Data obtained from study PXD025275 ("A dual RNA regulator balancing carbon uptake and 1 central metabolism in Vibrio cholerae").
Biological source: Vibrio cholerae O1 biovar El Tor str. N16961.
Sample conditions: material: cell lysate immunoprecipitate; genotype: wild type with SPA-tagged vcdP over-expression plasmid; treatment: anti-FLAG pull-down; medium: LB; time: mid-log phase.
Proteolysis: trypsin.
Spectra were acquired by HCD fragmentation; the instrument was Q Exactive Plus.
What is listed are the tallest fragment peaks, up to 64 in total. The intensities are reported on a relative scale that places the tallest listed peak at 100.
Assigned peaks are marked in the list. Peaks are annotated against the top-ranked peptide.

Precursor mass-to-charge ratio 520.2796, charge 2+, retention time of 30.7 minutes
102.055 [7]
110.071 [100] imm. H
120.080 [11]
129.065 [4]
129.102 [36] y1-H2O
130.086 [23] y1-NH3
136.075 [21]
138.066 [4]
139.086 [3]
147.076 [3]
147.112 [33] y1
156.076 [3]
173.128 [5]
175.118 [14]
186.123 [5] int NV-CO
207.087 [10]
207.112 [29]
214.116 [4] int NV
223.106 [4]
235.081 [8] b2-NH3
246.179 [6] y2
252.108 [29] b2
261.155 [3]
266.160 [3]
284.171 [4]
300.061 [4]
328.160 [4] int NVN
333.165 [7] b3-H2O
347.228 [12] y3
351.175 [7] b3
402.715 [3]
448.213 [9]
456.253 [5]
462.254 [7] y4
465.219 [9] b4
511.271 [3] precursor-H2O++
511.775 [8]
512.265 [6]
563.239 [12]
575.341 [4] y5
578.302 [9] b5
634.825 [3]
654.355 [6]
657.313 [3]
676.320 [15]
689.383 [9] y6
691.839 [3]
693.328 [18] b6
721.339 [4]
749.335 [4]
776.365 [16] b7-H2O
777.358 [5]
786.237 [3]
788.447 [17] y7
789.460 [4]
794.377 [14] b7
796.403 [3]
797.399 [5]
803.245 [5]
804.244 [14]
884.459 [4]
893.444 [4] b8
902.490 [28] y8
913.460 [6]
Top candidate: HNVNIDTVK (confidence 99%)
Modified residues: none
Precursor error: -1.1 ppm
Matched intensity: 61%
Taxon: Vibrio cholerae
Observed mass: 1038.545 Da